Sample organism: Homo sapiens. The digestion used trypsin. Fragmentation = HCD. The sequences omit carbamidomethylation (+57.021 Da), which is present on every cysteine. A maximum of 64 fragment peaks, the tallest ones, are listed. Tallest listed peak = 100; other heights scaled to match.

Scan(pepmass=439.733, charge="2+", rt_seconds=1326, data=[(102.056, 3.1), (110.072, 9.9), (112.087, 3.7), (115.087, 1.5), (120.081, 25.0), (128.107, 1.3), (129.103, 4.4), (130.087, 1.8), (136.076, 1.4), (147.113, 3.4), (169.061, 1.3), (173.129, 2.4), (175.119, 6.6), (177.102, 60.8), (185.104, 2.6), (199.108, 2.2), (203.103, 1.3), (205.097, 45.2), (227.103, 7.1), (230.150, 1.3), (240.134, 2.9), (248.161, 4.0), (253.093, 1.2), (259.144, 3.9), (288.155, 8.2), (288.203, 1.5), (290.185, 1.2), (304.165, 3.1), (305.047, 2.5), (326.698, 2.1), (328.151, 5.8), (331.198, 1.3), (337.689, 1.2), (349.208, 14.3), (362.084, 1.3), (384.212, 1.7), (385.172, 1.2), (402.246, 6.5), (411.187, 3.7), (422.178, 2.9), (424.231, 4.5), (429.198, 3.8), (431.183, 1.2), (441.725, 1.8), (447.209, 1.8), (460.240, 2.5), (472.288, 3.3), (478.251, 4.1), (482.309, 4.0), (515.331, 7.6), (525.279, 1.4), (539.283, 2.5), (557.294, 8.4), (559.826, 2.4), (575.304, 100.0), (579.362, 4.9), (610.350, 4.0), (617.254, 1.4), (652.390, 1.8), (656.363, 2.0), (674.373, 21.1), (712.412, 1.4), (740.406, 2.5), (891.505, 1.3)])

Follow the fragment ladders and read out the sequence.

Precursor record: m/z 439.733 | charge 2+ | neutral mass 877.451 Da.

Stepping through the y ions from the C-terminus, beginning from water plus a proton (19.018):
y1 147.113: +128.095 = K
y2 248.161: +101.048 = T
y3 349.208: +101.047 = T
y4 478.251: +129.043 = E
y5 575.304: +97.053 = P
y6 674.373: +99.069 = V
What is left from the last y ion to MH+: 204.09 = a mass that would fit F + G

The b series is read from the N-terminus and starts from a proton (1.007):
b2 205.097: +204.090 = a mass that would fit F + G
b3 304.165: +99.068 = V

Sequence with mass gaps: [gap 204.090]VPETTK.

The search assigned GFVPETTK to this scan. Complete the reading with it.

The gap of 204.090 is GF, calculated 204.090.
Its calculated mass is 877.455 Da, and the precursor gives 877.451.

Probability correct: 90%
Identified fragments: 102.056 [immonium E], 120.081 [immonium F], 129.103 [y1-H2O], 130.087 [y1-NH3], 147.113 [y1], 177.102 [a2], 199.108 [int(PE-CO)], 203.103 [int(TT)], 205.097 [b2], 227.103 [int(PE)], 230.150 [y2-H2O], 248.161 [y2], 288.155 [y5++], 304.165 [b3], 328.151 [int(PET)], 331.198 [y3-H2O], 337.689 [y6++], 349.208 [y3], 429.198 [int(PETT)], 460.240 [y4-H2O], 478.251 [y4], 557.294 [y5-H2O], 575.304 [y5], 656.363 [y6-H2O], 674.373 [y6]